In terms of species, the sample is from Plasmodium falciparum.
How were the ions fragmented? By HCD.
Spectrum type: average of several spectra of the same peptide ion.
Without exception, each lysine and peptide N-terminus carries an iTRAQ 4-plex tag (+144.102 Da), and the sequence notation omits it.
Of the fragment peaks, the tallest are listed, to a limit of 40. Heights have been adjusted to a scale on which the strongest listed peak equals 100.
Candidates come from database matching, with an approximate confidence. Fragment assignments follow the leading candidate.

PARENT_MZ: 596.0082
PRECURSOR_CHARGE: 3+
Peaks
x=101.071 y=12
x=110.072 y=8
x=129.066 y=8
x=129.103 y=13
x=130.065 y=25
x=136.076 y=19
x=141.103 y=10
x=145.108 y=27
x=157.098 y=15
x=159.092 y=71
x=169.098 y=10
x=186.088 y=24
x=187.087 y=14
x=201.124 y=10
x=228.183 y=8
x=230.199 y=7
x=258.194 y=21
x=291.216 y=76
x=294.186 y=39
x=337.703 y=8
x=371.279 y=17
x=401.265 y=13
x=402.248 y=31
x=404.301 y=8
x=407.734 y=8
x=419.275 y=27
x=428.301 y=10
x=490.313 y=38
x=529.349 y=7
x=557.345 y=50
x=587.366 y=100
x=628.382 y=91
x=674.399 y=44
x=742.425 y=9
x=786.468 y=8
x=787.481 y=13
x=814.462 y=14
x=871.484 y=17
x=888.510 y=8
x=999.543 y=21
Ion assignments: 101.071 (Q immonium), 141.103 (internal-PA-CO), 145.108 (whole tag), 159.092 (W immonium), 169.098 (internal-PA), 186.088 (internal-GQ), 201.124 (internal-LS), 230.199 (a1), 258.194 (b1), 291.216 (y1), 294.186 (y4++), 337.703 (y5++), 371.279 (b2), 401.265 (y2-H2O), 402.248 (y2-NH3), 419.275 (y2), 428.301 (b3), 490.313 (y3), 529.349 (a4), 557.345 (b4), 587.366 (y4), 628.382 (b5), 674.399 (y5), 786.468 (a6), 787.481 (y6), 814.462 (b6), 871.484 (b7), 999.543 (b8)
Interpretation: LIGEAWGQLSPAQK
Confidence in the match: near certain
Not ruled out: none
Chemical formula: C76[13C]6H132N20[15N]2O22 | Calculated mass: 1785.0029 Da | Explained intensity: 85% | Cleavages seen: 13 of 13